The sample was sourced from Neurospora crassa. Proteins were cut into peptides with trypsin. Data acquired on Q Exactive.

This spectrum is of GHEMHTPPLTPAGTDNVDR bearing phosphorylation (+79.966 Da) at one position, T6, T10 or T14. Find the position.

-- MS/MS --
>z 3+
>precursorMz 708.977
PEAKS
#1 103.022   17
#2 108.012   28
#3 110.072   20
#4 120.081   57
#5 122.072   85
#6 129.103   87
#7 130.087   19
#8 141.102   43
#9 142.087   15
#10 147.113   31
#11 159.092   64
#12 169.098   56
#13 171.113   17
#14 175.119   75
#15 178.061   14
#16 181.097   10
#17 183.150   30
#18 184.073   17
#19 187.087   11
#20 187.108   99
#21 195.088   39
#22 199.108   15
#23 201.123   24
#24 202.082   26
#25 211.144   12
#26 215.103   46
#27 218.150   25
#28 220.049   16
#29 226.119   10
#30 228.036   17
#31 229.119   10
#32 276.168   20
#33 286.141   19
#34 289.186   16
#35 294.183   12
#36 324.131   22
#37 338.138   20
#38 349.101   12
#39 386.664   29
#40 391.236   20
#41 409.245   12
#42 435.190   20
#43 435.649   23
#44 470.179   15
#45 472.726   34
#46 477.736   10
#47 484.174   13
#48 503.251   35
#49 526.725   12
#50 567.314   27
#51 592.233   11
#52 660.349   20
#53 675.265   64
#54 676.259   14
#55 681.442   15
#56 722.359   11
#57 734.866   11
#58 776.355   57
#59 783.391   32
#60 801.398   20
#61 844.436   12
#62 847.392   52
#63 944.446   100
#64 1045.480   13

Localization to T6 is in line with b7^2 at 435.649 and b8^2 at 484.174; localization to T10 is not. Supporting ion data: y7 at 776.355, y8 at 847.392 and y9 at 944.446. Fit: T6, not T14. Site assignment: T6 (GHEMHT[+79.9663]PPLTPAGTDNVDR).

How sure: 99%
Annotation:
* 944.446 = y9
* 175.119 = y1
* 675.265 = b6-H3PO4
* 776.355 = y7
* 847.392 = y8
* 195.088 = b2
* 472.726 = y9^2
* 386.664 = b7-H3PO4^2
* 435.649 = b7^2
* 324.131 = b3
* 338.138 = b6-H3PO4^2
* 435.190 = b8-H3PO4^2
* 110.072 = Imm-H
* 484.174 = b8^2
* 409.245 = internal-PPLT
* 592.233 = b5
* 226.119 = internal-PAG